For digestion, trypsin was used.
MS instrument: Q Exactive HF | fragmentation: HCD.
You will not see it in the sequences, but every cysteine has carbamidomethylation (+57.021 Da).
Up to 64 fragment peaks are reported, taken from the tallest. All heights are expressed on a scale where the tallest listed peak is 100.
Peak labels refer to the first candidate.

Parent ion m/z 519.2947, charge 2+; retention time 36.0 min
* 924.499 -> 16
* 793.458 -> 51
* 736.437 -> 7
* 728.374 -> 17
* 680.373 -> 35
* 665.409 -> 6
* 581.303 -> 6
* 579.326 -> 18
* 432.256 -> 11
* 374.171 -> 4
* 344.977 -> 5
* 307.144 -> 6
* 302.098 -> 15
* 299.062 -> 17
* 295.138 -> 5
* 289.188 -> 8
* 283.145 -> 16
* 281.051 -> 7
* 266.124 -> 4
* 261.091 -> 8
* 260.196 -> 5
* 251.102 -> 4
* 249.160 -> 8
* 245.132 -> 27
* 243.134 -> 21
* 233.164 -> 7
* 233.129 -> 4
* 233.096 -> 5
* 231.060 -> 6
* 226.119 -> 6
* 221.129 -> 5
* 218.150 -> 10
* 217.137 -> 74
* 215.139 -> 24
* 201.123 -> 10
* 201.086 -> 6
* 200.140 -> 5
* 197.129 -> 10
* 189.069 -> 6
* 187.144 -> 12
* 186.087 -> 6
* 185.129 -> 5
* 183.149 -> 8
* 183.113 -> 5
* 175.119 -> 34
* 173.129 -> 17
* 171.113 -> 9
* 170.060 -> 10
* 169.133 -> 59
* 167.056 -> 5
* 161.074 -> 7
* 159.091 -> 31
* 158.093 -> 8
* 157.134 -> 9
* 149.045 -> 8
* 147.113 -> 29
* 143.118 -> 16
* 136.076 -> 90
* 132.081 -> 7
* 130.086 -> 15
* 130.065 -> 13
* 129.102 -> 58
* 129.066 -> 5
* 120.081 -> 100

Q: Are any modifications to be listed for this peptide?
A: No modification to report.

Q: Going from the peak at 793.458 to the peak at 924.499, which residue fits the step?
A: The gap is 131.041, which matches methionine (M), residue mass 131.040.

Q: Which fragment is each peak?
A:
- y1 +R, 175.12
- y4 +GSI, 432.26
- y5 +F, 579.33
- y6 +T, 680.37
- y7 +L, 793.46
- y8 +M, 924.50
- b2 +IM, 245.13
- y1-NH3, 158.09
- a2, 217.14
- F immonium, 120.08

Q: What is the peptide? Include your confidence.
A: IMLTFGSIR
Probability: 0.99
Runners-up: none found

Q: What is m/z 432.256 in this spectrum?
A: m/z 432.256 is labelled y4, which refers to the last 4 residues (GSIR), charge 1+.

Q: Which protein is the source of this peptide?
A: Scavenger receptor cysteine-rich domain-containing protein DMBT1 (A0A8V0XCF9), residues 957 to 965 (shared; other genes: 1).

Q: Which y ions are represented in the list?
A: y1, y4, y5, y6, y7 and y8.

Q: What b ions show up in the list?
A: b2.